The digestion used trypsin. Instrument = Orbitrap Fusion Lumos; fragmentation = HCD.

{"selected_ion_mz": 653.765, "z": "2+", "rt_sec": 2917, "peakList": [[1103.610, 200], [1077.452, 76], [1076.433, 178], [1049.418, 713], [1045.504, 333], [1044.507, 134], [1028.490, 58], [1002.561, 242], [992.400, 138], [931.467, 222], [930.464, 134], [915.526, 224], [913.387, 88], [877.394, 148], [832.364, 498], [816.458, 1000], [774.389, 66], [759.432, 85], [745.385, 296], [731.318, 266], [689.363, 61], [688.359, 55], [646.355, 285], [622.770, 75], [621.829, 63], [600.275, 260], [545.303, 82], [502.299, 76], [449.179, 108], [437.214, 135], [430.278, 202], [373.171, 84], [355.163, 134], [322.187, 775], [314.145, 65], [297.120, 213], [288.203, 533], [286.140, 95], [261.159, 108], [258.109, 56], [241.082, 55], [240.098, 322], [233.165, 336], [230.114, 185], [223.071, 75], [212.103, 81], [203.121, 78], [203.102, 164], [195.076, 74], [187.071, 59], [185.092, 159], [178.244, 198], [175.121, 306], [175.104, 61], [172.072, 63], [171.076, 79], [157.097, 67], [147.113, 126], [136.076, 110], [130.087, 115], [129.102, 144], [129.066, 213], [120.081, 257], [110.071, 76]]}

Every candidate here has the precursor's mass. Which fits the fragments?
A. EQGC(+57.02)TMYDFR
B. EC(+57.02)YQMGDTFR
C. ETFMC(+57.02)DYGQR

Which one? A, EQGC(+57.02)TMYDFR.

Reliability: 99%
Explained peaks:
| m/z | ion |
|---|---|
| 322.187 | y_2 |
| 1049.418 | y_8 |
| 832.364 | y_6 |
| 240.098 | b_2-H2O |
| 175.121 | y_1 |
| 731.318 | y_5 |
| 600.275 | y_4 |
| 120.081 | Imm-F |
| 297.120 | b_3-H2O |
| 230.114 | a_2 |
| 992.400 | y_7 |
| 437.214 | y_3 |
| 136.076 | Imm-Y |
| 258.109 | b_2 |
| 241.082 | b_2-NH3 |
Probably mixed in: TTTSVGLTDALAR, charge 2, m/z 653.35; its peaks: b_2 203.102, y_4 430.278, y_5 545.303, y_6 646.355, y_7 759.432, y_8 816.458, y_9 915.526, y_10 1002.561, y_11 1103.610